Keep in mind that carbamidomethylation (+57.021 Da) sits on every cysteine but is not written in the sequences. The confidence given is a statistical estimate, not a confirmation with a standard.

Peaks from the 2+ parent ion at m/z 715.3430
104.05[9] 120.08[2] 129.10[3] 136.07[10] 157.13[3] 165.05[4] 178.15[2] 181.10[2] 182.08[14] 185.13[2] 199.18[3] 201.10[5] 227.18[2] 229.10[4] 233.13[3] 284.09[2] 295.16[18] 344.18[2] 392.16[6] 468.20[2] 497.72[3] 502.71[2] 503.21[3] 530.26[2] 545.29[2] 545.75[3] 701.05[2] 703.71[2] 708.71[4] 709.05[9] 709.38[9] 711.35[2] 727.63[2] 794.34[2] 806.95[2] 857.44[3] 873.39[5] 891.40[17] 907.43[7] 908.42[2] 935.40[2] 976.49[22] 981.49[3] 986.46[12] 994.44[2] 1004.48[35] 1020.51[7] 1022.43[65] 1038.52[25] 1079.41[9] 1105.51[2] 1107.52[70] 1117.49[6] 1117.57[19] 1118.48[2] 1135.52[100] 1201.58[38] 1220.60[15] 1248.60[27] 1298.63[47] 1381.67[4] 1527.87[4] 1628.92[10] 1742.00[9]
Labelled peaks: 182.08 -> y1, 295.16 -> y2, 981.49 -> y8, 1038.52 -> y9, 1201.58 -> y10, 1298.63 -> y11, 229.10 -> b2, 392.16 -> b3, 935.40 -> b8, 468.20 -> b8++, 1022.43 -> b9, 1135.52 -> b10, 1248.60 -> b11, 1020.51 -> y9-H2O, 503.21 -> b9-NH3++, 1117.49 -> b10-H2O, 1118.48 -> b10-NH3, 201.10 -> a2, 994.44 -> a9, 1107.52 -> a10, 1220.60 -> a11, 199.18 -> internal-LL-CO, 227.18 -> internal-LL, 104.05 -> immonium M, 136.07 -> immonium Y
Candidate sequences:
#1 MPYGSRENSLLY | 99%
Modified residues: none
Molecular formula: C63H96N16O20S
Precursor error: +0.5 ppm
Matched intensity: 68%
Bonds covered: 8 of 11
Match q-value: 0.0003
Source protein: Dipeptidyl peptidase 9 (DPP9, Q86TI2)
Observed mass: 1428.671 Da

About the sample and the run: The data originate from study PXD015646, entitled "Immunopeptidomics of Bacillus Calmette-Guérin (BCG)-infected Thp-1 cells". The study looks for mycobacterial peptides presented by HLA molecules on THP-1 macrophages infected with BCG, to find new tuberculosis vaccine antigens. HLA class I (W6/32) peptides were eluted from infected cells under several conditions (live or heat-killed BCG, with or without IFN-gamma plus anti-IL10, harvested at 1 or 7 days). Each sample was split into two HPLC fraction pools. The sample: organism: Homo sapiens infected with Mycobacterium bovis BCG; strain: THP-1; material: macrophage-like cells (PMA-differentiated); treatment: infection with BCG-GFP; extract: HLA class I-bound peptides (W6/32 immunoprecipitation); fraction: pooled odd HPLC fractions. No protease digestion was performed before the peptides were measured. The instrument used was Orbitrap Fusion Lumos.